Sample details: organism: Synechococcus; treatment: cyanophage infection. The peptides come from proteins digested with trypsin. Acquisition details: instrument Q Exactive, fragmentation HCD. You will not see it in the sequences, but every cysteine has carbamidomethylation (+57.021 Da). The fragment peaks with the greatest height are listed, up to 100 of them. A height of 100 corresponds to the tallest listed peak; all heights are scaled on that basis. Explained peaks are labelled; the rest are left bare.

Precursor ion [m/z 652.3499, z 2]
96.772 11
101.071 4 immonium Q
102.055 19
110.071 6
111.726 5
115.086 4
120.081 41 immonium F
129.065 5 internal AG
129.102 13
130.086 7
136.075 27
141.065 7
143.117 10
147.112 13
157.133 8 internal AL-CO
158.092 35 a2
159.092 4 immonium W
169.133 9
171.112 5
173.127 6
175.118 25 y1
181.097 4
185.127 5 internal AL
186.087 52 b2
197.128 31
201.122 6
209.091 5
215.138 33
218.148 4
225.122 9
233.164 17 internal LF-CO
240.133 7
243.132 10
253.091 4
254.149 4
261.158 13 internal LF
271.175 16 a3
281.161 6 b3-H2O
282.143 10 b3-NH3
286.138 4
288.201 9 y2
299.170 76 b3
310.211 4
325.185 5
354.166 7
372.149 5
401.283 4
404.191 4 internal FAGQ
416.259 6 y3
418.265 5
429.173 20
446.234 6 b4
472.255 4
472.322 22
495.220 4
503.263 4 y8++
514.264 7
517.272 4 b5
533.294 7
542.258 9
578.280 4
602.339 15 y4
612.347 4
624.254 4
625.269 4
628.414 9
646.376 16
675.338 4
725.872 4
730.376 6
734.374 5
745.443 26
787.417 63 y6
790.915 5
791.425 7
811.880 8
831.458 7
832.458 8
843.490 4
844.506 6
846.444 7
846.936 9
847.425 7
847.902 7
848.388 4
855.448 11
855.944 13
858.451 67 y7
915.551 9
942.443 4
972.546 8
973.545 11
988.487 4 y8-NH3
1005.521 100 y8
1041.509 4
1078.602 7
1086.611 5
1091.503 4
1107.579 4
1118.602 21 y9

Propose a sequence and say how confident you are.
{"NALFAGQWQLR": 0.99}
Probably mixed in: EIELEDHIENTGVALIR (3+), giving b2 243.132, y3 401.283, y4 472.322, y6 628.414, y9 972.546